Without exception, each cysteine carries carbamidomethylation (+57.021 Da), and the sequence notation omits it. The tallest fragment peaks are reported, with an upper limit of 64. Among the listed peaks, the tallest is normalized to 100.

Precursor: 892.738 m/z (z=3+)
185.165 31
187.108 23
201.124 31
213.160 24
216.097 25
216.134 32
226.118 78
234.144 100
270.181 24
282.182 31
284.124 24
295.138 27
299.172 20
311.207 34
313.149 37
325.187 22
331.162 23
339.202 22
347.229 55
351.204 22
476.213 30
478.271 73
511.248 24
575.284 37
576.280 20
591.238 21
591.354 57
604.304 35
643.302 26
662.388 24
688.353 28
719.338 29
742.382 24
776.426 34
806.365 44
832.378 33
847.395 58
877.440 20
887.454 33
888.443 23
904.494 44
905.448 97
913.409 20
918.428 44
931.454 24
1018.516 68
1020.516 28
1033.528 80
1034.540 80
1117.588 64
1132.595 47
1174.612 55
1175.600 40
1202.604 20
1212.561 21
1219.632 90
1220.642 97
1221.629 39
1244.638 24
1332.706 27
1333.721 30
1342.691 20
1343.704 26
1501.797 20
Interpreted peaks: [(604.304, "y6+"), (719.338, "y7+ +N[Deamidated]"), (847.395, "y9+ +GA"), (918.428, "y10+ +A"), (511.248, "b5+"), (913.409, "b9+"), (1212.561, "b12+ +LDA")]
First choice: VPDAQVMGDLDACVTWAGAN[Deamidated]GGDLSR (90%)
Mods: deamidation on N20
Calculated monoisotopic mass: 2675.1956 Da
Explained intensity: 9%
Backbone bonds with an ion: 7 of 25
From protein: Carboxymethylenebutenolidase (Dienelactone hydrolase) (Rmet_2622, Q1LK27)
Residues: 134-159
Measured neutral mass: 2675.192 Da
Residues the ladder does not order: V1-Q5, V6-D9, L10-A12, C13-W16, G18-A19, G21-R26

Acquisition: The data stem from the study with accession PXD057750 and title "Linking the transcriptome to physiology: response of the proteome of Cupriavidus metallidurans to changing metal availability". The sample is from Cupriavidus metallidurans CH34. Experimental condition: medium: Tris-buffered mineral salt medium with sodium gluconate. Cleavage enzyme: trypsin. Note that the data were acquired on Orbitrap Exploris 480 with HCD fragmentation.